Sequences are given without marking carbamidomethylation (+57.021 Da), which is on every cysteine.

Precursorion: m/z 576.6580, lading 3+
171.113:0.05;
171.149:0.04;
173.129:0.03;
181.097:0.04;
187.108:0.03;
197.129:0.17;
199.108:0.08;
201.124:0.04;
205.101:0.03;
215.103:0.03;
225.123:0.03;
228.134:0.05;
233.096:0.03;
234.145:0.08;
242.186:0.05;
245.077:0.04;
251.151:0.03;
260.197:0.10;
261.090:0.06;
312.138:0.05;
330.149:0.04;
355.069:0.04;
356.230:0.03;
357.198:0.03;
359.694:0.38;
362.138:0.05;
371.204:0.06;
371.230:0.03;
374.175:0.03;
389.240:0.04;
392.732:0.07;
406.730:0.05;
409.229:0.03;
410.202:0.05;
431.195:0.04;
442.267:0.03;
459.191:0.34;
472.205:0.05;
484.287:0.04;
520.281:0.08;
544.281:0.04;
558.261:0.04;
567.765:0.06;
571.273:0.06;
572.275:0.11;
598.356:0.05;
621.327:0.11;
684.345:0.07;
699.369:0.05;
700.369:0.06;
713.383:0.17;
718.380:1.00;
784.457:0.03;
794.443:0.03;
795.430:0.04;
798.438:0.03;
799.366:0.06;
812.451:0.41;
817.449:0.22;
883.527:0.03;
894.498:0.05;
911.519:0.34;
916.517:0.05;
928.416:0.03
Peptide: LKNLEDVVVPTMEIK (confidence 99%)
Formula: C77H134N18O24S; Theoretical neutral mass: 1726.9539 Da; Error: -1.0 ppm; Intensity explained: 82%; Bond coverage: 11 of 14; Protein match: Serine-protein kinase ATM (ATM, Q13315); Position in protein: 2656-2670; Protein's organism: Homo sapiens; Observed mass: 1726.952 Da
Assignments:
171.113:0.05 = int PT-CO;
171.149:0.04 = ?;
173.129:0.03 = ?;
181.097:0.04 = int PT-H2O;
187.108:0.03 = int DV-CO;
197.129:0.17 = int VP;
199.108:0.08 = int PT;
201.124:0.04 = ?;
205.101:0.03 = int TM-CO;
215.103:0.03 = int DV;
225.123:0.03 = ?;
228.134:0.05 = int NL;
233.096:0.03 = int TM;
234.145:0.08 = ?;
242.186:0.05 = b2+;
245.077:0.04 = int ED;
251.151:0.03 = ?;
260.197:0.10 = y2+;
261.090:0.06 = int ME;
312.138:0.05 = int PTM-H2O;
330.149:0.04 = int PTM;
355.069:0.04 = ?;
356.230:0.03 = b3+;
357.198:0.03 = b6++;
359.694:0.38 = y6++;
362.138:0.05 = int TME;
371.204:0.06 = ?;
371.230:0.03 = y3-H2O+;
374.175:0.03 = int MEI;
389.240:0.04 = y3+;
392.732:0.07 = ?;
406.730:0.05 = b7++;
409.229:0.03 = y7++;
410.202:0.05 = ?;
431.195:0.04 = ?;
442.267:0.03 = ?;
459.191:0.34 = int PTME;
472.205:0.05 = int NLED;
484.287:0.04 = ?;
520.281:0.08 = y4+;
544.281:0.04 = ?;
558.261:0.04 = ?;
567.765:0.06 = ?;
571.273:0.06 = ?;
572.275:0.11 = int PTMEI;
598.356:0.05 = b5+;
621.327:0.11 = y5+;
684.345:0.07 = ?;
699.369:0.05 = ?;
700.369:0.06 = y6-H2O+;
713.383:0.17 = b6+;
718.380:1.00 = y6+;
784.457:0.03 = a7+;
794.443:0.03 = b7-H2O+;
795.430:0.04 = b7-NH3+;
798.438:0.03 = ?;
799.366:0.06 = ?;
812.451:0.41 = b7+;
817.449:0.22 = y7+;
883.527:0.03 = a8+;
894.498:0.05 = b8-NH3+;
911.519:0.34 = b8+;
916.517:0.05 = y8+;
928.416:0.03 = ?

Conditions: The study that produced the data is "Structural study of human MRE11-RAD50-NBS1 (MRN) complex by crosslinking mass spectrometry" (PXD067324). This one is from Homo sapiens. Crosslinking mass spectrometry of purified recombinant human MRE11-RAD50-NBS1 (MRN) complex bound to DNA in the presence of ATM, to support cryo-EM structural models of DNA end sensing. One crosslinked gel sample was injected twice with two stepped collision energy settings. Experimental condition: material: purified recombinant MRN complex with ATM and DNA; strain: Expi293F (expression host); treatment: BS3 crosslinking with 80 bp dsDNA, ATP and ATM; extract: in-gel trypsin digest. Protease used: trypsin. Mass spectrometer used: Orbitrap Exploris 480. Peaks come from MaxQuant's processed lists, in which most multiply charged fragments are given as 1+.